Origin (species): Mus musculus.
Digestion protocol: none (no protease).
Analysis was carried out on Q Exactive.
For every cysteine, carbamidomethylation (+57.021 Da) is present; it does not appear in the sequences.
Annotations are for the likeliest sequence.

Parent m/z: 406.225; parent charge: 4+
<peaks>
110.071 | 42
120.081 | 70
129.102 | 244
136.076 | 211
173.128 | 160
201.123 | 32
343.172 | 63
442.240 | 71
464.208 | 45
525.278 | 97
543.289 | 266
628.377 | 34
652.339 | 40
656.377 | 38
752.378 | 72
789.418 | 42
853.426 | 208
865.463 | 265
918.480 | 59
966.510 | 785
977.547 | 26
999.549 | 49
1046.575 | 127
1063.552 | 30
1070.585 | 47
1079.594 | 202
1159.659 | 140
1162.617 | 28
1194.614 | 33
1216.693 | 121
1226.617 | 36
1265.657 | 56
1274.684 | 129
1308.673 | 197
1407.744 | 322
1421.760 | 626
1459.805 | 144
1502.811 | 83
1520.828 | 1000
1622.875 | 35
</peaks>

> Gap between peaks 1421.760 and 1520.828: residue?
A residue mass of 99.068, that of valine (V), matches the observed gap of 99.068.

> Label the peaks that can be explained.
y5 652.339; y7 865.463; y8 966.510; y9 1079.594; y10 1194.614; y11 1265.657; y12 1421.760; y13 1520.828; b2 201.123; b5 543.289; b6 656.377; y13-H2O 1502.811; b5-H2O 525.278; a2 173.128; a6 628.377; int. RAD 343.172; int. VRAD 442.240; Imm-Y 136.076

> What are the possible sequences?
- TVRADITGRYSNRL - near certain

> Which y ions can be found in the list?
y5, y7, y8, y9, y10, y11, y12 and y13.

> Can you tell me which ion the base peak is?
mz=1520.828; ion=y13; description=the last 13 residues (VRADITGRYSNRL), charge 1+

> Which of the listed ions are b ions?
b2, b5 and b6.

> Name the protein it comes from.
Anterior gradient protein 2 homolog (Agr2, O88312), residues 136 to 149 (not unique: other genes encoding it, 1).